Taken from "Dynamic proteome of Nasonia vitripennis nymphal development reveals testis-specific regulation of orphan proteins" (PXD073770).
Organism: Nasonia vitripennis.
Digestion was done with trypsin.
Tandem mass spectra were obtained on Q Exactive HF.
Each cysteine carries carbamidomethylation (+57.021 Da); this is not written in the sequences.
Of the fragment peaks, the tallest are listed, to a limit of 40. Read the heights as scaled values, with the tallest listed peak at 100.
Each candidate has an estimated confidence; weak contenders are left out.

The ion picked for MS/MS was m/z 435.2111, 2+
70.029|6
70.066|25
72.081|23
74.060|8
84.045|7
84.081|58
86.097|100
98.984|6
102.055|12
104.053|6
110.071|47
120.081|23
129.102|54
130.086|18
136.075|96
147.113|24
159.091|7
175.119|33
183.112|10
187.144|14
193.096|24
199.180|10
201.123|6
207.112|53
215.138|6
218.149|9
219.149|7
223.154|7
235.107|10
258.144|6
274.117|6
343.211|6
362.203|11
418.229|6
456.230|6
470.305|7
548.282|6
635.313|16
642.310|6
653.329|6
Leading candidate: AYSWSQK, 0.95
Mods: none | Elemental formula: C40H56N10O12 | Theoretical neutral mass: 868.4079 Da | Share of listed intensity explained: 46% | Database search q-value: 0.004 | Taxon: Nasonia vitripennis | Measured neutral mass: 868.408 Da
Fragment matches: imm. Y at 136.075, imm. K-NH3 at 84.081, y1-H2O at 129.102, a2 at 207.112, y1 at 147.113, y1-NH3 at 130.086, y5 at 635.313, y3 at 362.203, b2 at 235.107, imm. Q-NH3 at 84.045, imm. W at 159.091, y2-NH3 at 258.144, y4 at 548.282